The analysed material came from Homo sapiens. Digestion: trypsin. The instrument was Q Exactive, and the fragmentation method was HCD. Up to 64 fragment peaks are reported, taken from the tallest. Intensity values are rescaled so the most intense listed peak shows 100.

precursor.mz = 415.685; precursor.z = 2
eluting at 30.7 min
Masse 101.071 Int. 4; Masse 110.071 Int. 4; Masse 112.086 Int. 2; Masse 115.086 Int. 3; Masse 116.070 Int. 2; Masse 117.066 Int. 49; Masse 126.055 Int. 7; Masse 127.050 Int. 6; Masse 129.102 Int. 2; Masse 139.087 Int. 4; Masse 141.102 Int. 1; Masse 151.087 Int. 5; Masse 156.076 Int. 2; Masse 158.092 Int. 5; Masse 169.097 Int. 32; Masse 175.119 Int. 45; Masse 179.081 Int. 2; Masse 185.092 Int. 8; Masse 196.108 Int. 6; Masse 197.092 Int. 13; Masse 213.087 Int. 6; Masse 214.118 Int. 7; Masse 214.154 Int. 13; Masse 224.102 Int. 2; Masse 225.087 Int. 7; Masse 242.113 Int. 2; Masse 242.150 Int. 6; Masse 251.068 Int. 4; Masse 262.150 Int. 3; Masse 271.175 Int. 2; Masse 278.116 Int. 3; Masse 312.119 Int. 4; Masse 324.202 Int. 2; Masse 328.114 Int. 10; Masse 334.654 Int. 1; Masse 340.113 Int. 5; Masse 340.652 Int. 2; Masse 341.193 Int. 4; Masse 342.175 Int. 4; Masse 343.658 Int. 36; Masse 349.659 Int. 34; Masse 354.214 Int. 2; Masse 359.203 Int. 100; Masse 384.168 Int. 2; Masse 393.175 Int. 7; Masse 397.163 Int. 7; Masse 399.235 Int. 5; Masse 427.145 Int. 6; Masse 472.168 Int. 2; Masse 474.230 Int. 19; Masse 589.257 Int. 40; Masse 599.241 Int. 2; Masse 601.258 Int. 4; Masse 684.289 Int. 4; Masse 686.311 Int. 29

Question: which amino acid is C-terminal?
It is arginine (R).

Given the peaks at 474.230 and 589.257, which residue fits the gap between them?
The spacing of 115.027 matches aspartate (D), whose residue mass is 115.027.

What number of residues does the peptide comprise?
It contains 7 residues.

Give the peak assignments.
m/z 175.119: y1
m/z 262.150: y2
m/z 359.203: y3
m/z 474.230: y4
m/z 589.257: y5
m/z 686.311: y6
m/z 343.658: y6^2
m/z 242.113: b2
m/z 472.168: b4
m/z 158.092: y1-17
m/z 341.193: y3-18
m/z 342.175: y3-17
m/z 334.654: y6-18^2
m/z 224.102: b2-18
m/z 117.066: a1
m/z 214.118: a2
m/z 185.092: internal PS
m/z 213.087: internal PD
m/z 328.114: internal PDD
m/z 112.086: imm R-17

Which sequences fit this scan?
[Carbamidomethyl]-SPDDPSR (probable, 85%)